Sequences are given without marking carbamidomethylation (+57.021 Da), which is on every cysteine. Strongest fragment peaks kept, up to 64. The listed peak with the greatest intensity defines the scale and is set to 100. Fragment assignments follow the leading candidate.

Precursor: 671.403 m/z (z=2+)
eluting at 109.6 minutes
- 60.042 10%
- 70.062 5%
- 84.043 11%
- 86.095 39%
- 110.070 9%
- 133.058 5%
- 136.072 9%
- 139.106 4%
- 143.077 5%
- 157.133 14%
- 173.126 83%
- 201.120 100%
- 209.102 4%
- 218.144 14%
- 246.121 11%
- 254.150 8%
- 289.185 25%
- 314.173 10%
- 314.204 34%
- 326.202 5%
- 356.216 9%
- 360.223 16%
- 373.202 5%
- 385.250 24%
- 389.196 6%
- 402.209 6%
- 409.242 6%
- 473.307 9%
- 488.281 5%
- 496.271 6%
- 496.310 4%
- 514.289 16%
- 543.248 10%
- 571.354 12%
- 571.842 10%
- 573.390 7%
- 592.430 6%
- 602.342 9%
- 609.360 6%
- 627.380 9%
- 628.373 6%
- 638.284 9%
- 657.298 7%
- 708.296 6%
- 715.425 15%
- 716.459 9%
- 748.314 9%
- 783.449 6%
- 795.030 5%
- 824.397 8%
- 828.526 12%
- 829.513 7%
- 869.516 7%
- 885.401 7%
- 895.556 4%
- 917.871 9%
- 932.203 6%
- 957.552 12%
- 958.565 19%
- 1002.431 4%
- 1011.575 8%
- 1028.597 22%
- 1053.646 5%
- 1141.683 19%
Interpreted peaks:
m/z 289.185: y3 +AAK
m/z 360.223: y4 +A
m/z 473.307: y5 +I
m/z 602.342: y6 +E
m/z 715.425: y7 +L
m/z 828.526: y8 +I
m/z 957.552: y9 +E
m/z 1028.597: y10 +A
m/z 1141.683: y11 +L
m/z 571.354: y11++
m/z 201.120: b2 +SI
m/z 314.204: b3 +L
m/z 385.250: b4 +A
m/z 514.289: b5 +E
m/z 627.380: b6 +I
m/z 1011.575: y10-NH3
m/z 496.271: b5-H2O
m/z 609.360: b6-H2O
m/z 173.126: a2
m/z 314.173: internal-LAE
m/z 356.216: internal-EIL
m/z 84.043: E-H2O immonium
m/z 86.095: L/I immonium
Ranked matches:
1. SILAEILEIAAAK, high
Mods: none | Intensity explained: 63% | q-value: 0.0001 | From protein: Nuclear autoantigenic sperm protein (L484_011748, W9RUP5)

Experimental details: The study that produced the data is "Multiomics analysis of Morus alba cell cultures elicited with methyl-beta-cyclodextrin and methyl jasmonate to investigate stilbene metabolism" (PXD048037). The sample material stems from Morus alba. Recorded for this sample: material: suspension culture cells; extract: total protein, phenol extraction, tryptic digest. Digestion of the proteins employed trypsin. Instrument: 6550 iFunnel Q-TOF LC/MS; fragmentation: CID.